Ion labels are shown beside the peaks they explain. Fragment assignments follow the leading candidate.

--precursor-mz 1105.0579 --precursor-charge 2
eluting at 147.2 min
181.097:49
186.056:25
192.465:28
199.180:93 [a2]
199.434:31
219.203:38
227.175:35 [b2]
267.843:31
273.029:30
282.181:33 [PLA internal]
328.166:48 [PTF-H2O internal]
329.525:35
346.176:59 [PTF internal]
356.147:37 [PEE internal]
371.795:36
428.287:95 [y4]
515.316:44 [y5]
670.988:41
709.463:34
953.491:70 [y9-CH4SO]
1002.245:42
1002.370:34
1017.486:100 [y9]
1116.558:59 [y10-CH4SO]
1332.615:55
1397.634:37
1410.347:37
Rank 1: LIQPTFITDYPEEM[+15.9949]SPLAK
Estimated probability: 60%

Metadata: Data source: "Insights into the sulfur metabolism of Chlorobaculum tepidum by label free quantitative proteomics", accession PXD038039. Species sampled: Chlorobaculum tepidum TLS. Protein digestion was performed with trypsin. Note that fragmentation was by HCD.